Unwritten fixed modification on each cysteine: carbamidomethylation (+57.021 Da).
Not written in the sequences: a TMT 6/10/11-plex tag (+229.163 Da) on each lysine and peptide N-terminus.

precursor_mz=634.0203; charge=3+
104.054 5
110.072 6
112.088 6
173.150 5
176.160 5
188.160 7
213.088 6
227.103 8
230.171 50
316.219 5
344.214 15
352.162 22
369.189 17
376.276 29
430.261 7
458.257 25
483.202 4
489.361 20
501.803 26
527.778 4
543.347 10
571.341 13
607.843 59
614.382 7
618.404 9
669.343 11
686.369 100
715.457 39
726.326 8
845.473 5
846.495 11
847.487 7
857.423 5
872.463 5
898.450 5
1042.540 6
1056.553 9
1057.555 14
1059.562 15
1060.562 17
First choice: NNLDPDRMPEIK [confident]
Chemical formula: C76[13C]8H140N20[15N]2O25S
Monoisotopic mass: 1899.0290 Da
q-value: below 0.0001
Peak labels:
104.054 5 immonium M
110.072 6 ?
112.088 6 immonium R-NH3
173.150 5 ?
176.160 5 ?
188.160 7 ?
213.088 6 internal-DP
227.103 8 internal-PE
230.171 50 intact tag
316.219 5 a1
344.214 15 b1
352.162 22 ?
369.189 17 internal-PDR
376.276 29 y1
430.261 7 a2
458.257 25 b2
483.202 4 ?
489.361 20 y2
501.803 26 y6^2+
527.778 4 b7^2+
543.347 10 a3
571.341 13 b3
607.843 59 y8^2+
614.382 7 ?
618.404 9 y3
669.343 11 b4-NH3
686.369 100 b4
715.457 39 y4
726.326 8 internal-PDRMPE
845.473 5 ?
846.495 11 y5
847.487 7 ?
857.423 5 ?
872.463 5 ?
898.450 5 b6
1042.540 6 ?
1056.553 9 ?
1057.555 14 ?
1059.562 15 ?
1060.562 17 ?

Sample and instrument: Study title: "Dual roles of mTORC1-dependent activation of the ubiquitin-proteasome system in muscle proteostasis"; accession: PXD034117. The sample was taken from Mus musculus. Peptides were generated by digestion with trypsin. Measured on Q Exactive HF.